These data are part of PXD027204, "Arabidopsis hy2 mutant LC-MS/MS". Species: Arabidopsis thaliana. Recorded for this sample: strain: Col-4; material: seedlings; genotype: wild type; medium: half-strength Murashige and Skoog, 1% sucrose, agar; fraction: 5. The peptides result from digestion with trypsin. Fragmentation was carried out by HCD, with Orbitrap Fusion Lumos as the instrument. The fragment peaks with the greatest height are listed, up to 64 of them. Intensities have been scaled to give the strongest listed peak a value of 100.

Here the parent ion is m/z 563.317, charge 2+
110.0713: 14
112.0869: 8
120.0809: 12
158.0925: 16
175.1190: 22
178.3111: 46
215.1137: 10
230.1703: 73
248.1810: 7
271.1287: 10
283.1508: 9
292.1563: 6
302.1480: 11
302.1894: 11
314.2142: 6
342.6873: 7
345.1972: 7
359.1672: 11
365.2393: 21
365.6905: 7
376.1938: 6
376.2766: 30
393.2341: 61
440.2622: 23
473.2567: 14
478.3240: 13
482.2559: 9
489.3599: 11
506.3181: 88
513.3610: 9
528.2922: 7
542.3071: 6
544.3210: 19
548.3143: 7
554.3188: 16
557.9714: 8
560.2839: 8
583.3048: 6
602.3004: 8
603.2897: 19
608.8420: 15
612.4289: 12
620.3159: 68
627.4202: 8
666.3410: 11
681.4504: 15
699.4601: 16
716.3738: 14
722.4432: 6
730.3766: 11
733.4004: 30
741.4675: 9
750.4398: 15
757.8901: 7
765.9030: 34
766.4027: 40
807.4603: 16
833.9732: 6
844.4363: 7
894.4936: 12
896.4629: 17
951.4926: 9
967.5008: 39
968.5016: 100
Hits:
1) (+229.16)-YIPFGSGR [0.50]
2) (+229.16)-YLPFGSGR [0.50]
Leucine and isoleucine cannot be told apart here.
Measured neutral mass: 1124.619 Da
Peaks accounted for (top candidate): R-NH3 immonium at 112.09 | F immonium at 120.08 | y(1)-NH3 at 158.09 | y(1) at 175.12 | y(2)-NH3 at 215.11 | cleaved tag at 230.17 | y(3)-NH3 at 302.15 | y(4)-NH3 at 359.17 | a(1) at 365.24 | y(4) at 376.19 | b(1) at 393.23 | a(2) at 478.32 | b(2) at 506.32 | y(6)-H2O at 602.30 | y(6)-NH3 at 603.29 | y(6) at 620.32 | y(7)-NH3 at 716.37 | a(4) at 722.44 | y(7) at 733.40 | b(4) at 750.44 | b(5) at 807.46 | b(6) at 894.49